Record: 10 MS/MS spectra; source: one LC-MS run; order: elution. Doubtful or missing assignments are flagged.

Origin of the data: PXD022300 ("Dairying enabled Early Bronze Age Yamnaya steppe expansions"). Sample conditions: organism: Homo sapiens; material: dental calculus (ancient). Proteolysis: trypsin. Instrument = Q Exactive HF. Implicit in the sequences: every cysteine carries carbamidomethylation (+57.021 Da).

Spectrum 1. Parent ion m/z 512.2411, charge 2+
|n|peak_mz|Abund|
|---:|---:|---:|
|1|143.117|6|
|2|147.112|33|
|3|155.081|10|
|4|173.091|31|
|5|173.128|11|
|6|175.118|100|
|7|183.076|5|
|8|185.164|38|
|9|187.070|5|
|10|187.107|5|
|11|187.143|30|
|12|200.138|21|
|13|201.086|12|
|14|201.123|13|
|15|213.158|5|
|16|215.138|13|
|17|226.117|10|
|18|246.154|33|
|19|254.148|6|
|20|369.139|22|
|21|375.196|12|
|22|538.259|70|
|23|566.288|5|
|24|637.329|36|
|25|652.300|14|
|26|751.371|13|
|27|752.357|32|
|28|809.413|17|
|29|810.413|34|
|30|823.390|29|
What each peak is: y1 = 175.118, y2 = 246.154, y3 = 375.196, y4 = 538.259, y5 = 637.329, y6 = 752.357, y7 = 823.390, b2 = 201.086, b2-18 = 183.076, b4-18 = 369.139, a2 = 173.091, internal AD = 187.070
Leading candidate: EAADVYEAR
Reliability: 0.99
Modified residues: none
Theoretical neutral mass: 1022.4669 Da
Explained intensity: 58%
Order not fixed by the main ion series: E1-A2

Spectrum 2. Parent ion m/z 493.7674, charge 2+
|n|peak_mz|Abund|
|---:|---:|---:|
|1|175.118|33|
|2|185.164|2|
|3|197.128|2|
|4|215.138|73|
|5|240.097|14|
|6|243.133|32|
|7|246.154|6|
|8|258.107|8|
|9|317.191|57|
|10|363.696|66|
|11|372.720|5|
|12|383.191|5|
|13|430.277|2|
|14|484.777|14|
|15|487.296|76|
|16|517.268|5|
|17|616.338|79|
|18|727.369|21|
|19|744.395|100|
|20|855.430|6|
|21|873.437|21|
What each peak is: y1 = 175.118, y2 = 246.154, y3 = 317.191, y4 = 430.277, y5 = 487.296, y6 = 616.338, y7 = 744.395, y8 = 873.437, b2 = 243.133, y7-17 = 727.369, y7-18^2 = 363.696, y8-18 = 855.430, a2 = 215.138, internal EQ-18 = 240.097, internal EQ = 258.107
Leading candidate: LEQEGIAAR
Reliability: 0.99
Modified residues: none
Theoretical neutral mass: 985.5193 Da
Explained intensity: 94%
Order not fixed by the main ion series: none

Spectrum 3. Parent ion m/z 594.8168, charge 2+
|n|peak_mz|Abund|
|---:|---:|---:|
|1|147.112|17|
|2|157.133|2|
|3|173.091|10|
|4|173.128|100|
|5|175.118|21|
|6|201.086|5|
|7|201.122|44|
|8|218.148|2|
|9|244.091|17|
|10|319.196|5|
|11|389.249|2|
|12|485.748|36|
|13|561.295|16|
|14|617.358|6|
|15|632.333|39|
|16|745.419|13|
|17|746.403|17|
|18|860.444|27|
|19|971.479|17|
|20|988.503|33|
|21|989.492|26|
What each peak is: y1 = 147.112, y2 = 218.148, y3 = 319.196, y5 = 561.295, y6 = 632.333, y7 = 745.419, y8 = 860.444, y9 = 988.503, b2 = 201.122, b9 = 971.479, y9-18^2 = 485.748, a2 = 173.128, internal TA = 173.091, internal QD = 244.091
Leading candidate: TVQDIANQTAK
Reliability: 0.99
Modified residues: none
Theoretical neutral mass: 1187.6146 Da
Explained intensity: 82%
Order not fixed by the main ion series: T1-V2, N7-Q8

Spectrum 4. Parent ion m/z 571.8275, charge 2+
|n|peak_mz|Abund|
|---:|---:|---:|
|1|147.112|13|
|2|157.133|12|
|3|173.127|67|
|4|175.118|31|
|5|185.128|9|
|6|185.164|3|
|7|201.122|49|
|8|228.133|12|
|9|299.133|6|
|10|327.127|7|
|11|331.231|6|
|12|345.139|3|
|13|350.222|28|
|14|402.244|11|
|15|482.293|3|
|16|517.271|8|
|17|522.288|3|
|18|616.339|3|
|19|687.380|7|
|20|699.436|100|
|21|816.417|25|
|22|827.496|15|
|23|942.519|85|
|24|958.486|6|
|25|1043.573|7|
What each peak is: y1 = 147.112, y3 = 331.231, y7 = 699.436, y7^2 = 350.222, y9 = 827.496, y10 = 942.519, y11 = 1043.573, y11^2 = 522.288, b2 = 201.122, a2 = 173.127, internal LA-28 = 157.133, internal LA = 185.128, internal TDGA = 345.139, internal PATVL = 482.293
Leading candidate: VTDGAPATVLAK
Reliability: 0.85
Modified residues: none
Theoretical neutral mass: 1141.6343 Da
Explained intensity: 77%
Order not fixed by the main ion series: G4-A5, P6-V9, L10-A11

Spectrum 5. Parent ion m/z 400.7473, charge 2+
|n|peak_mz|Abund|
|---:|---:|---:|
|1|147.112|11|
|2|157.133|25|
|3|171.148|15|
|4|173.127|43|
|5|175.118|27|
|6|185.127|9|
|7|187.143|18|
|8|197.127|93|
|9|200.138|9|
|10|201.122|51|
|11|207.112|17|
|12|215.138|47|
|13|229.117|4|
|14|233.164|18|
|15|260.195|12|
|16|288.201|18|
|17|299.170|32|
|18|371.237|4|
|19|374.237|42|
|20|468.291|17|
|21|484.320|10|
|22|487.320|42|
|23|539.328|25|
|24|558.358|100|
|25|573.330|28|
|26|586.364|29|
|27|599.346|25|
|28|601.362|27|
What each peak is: none
Leading candidate: no confident match

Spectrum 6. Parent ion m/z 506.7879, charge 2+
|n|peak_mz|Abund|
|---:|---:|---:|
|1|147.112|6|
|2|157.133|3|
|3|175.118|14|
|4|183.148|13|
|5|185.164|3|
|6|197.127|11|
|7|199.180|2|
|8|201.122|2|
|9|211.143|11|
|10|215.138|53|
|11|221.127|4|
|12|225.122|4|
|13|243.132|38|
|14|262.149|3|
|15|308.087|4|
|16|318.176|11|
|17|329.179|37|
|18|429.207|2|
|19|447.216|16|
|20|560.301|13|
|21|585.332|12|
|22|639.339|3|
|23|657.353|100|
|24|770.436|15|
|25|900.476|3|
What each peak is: y1 = 147.112, y3 = 318.176, y4 = 447.216, y5 = 560.301, y6 = 657.353, y6^2 = 329.179, y7 = 770.436, b2 = 243.132, y4-18 = 429.207, y6-18 = 639.339, b2-18 = 225.122, a2 = 215.138, internal IP-28 = 183.148, internal IP = 211.143
Leading candidate: EIIPLEGNK
Reliability: 0.95
Modified residues: none
Theoretical neutral mass: 1011.5601 Da
Explained intensity: 84%
Order not fixed by the main ion series: E1-I2, G7-N8

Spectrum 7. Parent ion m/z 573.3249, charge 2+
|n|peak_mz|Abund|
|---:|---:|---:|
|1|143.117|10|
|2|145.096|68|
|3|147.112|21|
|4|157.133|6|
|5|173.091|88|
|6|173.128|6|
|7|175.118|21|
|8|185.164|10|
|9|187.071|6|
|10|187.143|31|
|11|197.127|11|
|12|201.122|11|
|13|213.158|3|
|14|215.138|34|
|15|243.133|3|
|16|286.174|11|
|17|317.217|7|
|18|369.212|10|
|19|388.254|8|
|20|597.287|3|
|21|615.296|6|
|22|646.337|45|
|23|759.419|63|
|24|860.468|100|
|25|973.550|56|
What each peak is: y1 = 147.112, y3 = 317.217, y4 = 388.254, y6 = 646.337, y7 = 759.419, y8 = 860.468, y9 = 973.550, b2 = 173.091, b3 = 286.174, b4-18 = 369.212, a2 = 145.096, internal LT-28 = 187.143, internal LT-18 = 197.127, internal LT = 215.138, internal LE = 243.133
Leading candidate: TALTLEEAAVK
Reliability: 0.98
Modified residues: none
Theoretical neutral mass: 1144.6340 Da
Explained intensity: 87%
Order not fixed by the main ion series: T1-A2, A9-V10

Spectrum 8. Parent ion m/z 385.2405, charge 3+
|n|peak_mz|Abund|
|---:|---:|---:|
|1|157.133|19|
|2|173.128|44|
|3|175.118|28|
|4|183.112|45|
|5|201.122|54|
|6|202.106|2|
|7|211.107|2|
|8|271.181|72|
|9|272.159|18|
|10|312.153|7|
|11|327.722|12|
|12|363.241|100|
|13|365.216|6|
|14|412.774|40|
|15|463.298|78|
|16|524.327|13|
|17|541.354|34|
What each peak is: y1 = 175.118, y4 = 541.354, y4^2 = 271.181, y5^2 = 327.722, y6^2 = 363.241, y7^2 = 412.774, y8^2 = 463.298, y4-17 = 524.327, b2-18 = 211.107, b3-18 = 312.153, a2 = 201.122, internal TVA = 272.159
Leading candidate: EVTVAIPLRR
Reliability: 0.98
Modified residues: none
Theoretical neutral mass: 1152.6979 Da
Explained intensity: 80%
Order not fixed by the main ion series: E1-V2, P7-R9

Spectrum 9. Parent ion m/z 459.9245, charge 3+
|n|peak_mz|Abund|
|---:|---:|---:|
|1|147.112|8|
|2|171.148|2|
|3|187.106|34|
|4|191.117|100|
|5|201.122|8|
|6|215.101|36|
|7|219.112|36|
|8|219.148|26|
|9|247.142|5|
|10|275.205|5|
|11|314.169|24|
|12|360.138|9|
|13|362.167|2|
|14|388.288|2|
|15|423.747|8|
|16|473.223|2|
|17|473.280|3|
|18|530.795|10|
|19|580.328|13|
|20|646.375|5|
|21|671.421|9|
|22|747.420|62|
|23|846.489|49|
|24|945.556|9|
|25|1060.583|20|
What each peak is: none
Leading candidate: unassigned

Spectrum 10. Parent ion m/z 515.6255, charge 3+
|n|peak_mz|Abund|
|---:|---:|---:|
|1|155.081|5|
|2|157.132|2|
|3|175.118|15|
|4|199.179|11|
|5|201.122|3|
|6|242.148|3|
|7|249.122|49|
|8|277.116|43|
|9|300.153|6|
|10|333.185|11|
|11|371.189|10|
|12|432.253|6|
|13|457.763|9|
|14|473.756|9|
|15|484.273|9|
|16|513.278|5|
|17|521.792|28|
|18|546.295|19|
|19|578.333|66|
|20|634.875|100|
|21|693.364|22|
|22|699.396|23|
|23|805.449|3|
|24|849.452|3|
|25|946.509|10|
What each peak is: y1 = 175.118, y7^2 = 457.763, y8^2 = 521.792, y9^2 = 578.333, y10^2 = 634.875, y11^2 = 699.396, b2 = 277.116, y8-17^2 = 513.278, a2 = 249.122, internal LQ = 242.148, internal EILQ = 484.273
Leading candidate: FEILQMELLRPR
Reliability: 0.95
Modified residues: none
Theoretical neutral mass: 1543.8545 Da
Explained intensity: 75%
Order not fixed by the main ion series: M6-P11